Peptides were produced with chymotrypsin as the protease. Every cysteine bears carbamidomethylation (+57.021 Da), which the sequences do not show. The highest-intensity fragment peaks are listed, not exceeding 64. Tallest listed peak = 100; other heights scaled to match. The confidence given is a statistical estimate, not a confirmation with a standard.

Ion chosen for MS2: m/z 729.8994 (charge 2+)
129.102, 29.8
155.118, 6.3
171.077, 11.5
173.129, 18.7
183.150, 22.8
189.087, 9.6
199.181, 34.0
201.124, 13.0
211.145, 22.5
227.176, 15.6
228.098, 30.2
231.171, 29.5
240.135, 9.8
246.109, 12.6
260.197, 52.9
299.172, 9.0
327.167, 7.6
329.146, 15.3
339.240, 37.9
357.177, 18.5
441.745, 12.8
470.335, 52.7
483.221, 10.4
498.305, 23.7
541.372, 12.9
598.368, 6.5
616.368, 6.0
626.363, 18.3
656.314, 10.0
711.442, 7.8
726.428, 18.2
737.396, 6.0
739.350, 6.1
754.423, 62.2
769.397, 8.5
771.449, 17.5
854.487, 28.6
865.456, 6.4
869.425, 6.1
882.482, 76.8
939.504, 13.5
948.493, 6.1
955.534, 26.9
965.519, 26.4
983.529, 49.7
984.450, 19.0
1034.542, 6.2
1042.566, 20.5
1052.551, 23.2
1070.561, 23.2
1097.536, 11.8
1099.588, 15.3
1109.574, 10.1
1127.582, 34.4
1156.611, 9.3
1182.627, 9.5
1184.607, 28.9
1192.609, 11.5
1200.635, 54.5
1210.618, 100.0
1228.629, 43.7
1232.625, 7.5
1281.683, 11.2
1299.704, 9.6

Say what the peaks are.
m/z 171.077: internal-TS-H2O
m/z 173.129: internal-TV-CO
m/z 189.087: internal-TS
m/z 199.181: a(2)
m/z 201.124: internal-TV
m/z 227.176: b(2)
m/z 228.098: internal-TSG-H2O
m/z 231.171: y(2)
m/z 246.109: internal-TSG
m/z 441.745: b(7)++
m/z 498.305: b(4)
m/z 598.368: a(5)
m/z 626.363: b(5)
m/z 726.428: a(6)
m/z 737.396: b(6)-NH3
m/z 754.423: b(6)
m/z 854.487: a(7)
m/z 865.456: b(7)-NH3
m/z 882.482: b(7)
m/z 955.534: a(8)
m/z 965.519: b(8)-H2O
m/z 983.529: b(8)
m/z 1042.566: a(9)
m/z 1052.551: b(9)-H2O
m/z 1070.561: b(9)
m/z 1099.588: y(10)-H2O
m/z 1109.574: b(10)-H2O
m/z 1127.582: b(10)
m/z 1200.635: a(11)
m/z 1210.618: b(11)-H2O
m/z 1228.629: b(11)
m/z 1232.625: y(11)

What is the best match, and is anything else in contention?
1. LLDRQQQTSGTVL (prob. 0.99)

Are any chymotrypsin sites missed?
Yes; the enzyme missed 2, after L1 and L2.

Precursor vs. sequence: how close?
Expected m/z 729.8992; deviation +0.3 ppm.

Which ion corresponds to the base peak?
That's b(11)-H2O at m/z 1210.618, in other words the first 11 residues (LLDRQQQTSGT), charge 1+ after loss of water.